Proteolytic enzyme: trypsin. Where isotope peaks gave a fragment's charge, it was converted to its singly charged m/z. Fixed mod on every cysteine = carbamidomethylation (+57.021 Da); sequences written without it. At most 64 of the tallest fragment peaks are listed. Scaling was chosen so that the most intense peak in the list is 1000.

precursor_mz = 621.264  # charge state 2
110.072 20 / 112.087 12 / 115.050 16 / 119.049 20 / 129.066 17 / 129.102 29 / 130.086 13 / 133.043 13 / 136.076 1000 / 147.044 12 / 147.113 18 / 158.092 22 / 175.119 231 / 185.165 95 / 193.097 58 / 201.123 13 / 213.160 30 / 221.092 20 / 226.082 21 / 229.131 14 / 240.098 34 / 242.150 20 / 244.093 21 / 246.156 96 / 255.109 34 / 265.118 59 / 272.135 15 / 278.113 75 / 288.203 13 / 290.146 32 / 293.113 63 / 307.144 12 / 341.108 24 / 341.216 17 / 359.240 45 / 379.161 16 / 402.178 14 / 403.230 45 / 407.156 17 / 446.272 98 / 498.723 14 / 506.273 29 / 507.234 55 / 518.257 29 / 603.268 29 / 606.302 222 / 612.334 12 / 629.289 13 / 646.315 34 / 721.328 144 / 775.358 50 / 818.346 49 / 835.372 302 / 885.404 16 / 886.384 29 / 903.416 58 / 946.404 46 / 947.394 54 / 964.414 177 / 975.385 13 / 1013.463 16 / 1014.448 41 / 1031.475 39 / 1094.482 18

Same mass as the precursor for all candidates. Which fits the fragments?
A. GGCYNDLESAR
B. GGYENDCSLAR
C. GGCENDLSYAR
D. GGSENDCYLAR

B - GGYENDCSLAR.

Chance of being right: 99%
Fragment annotation: 112.087 [Imm-R-NH3], 115.050 [b2], 133.043 [Imm-C(cam)], 136.076 [Imm-Y], 158.092 [y1-NH3], 175.119 [y1], 193.097 [int GY-CO], 201.123 [int SL], 221.092 [int GY], 226.082 [int EN-H2O], 229.131 [y2-NH3], 244.093 [int EN], 246.156 [y2], 265.118 [int YE-CO], 278.113 [b3], 293.113 [int YE], 359.240 [y3], 379.161 [a4], 407.156 [b4], 446.272 [y4], 606.302 [y5], 721.328 [y6], 818.346 [y7-NH3], 835.372 [y7], 946.404 [y8-H2O], 947.394 [y8-NH3], 964.414 [y8]